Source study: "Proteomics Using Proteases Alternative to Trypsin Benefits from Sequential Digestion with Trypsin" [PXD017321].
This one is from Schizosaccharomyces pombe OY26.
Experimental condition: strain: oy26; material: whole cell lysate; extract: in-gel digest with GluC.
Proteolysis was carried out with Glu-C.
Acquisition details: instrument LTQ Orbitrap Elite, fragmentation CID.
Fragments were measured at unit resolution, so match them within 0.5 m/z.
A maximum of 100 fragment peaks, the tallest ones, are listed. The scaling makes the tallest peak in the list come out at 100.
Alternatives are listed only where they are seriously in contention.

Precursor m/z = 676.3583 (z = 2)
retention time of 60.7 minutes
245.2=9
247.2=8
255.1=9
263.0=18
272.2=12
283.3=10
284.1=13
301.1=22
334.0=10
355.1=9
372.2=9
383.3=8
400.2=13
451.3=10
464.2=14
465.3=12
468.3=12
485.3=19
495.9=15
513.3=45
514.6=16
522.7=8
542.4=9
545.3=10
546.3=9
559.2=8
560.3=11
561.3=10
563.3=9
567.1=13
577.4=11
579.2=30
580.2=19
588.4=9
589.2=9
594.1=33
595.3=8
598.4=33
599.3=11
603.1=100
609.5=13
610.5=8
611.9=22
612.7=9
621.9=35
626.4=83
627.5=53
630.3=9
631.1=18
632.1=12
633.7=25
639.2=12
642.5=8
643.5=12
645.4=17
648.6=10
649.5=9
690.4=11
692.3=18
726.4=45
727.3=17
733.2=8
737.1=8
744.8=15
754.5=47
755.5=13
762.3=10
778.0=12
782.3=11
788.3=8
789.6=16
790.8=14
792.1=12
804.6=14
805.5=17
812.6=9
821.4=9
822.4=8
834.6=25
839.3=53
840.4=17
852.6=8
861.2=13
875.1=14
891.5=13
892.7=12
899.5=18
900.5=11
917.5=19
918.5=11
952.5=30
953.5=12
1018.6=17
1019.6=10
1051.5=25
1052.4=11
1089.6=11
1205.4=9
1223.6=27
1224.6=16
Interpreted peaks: 263.0 y2, 334.0 y3, 598.4 y5, 726.4 y6, 839.3 y7, 952.5 y8, 1051.5 y9, 1223.6 y11, 301.1 b3, 400.2 b4, 513.3 b5, 626.4 b6, 754.5 b7, 917.5 b8, 1018.6 b9, 1089.6 b10, 603.1 b11²⁺, 821.4 y7-H2O, 284.1 b3-NH3, 899.5 b8-H2O, 372.2 a4, 485.3 a5, 599.3 y5 M+1, 727.3 y6 M+1, 755.5 b7 M+1, 840.4 y7 M+1, 918.5 b8 M+1, 953.5 y8 M+1, 1019.6 b9 M+1, 1052.4 y9 M+1, 1224.6 y11 M+1
Sequences that fit: {"KGDVILKYTADE": "99%"}
Chemical formula: C60H98N14O21; Precursor error: -0.8 ppm; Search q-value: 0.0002; Protein: Eukaryotic translation initiation factor 1A (tif11, P55877); Organism: Schizosaccharomyces pombe; Residues the ladder does not order: G2-D3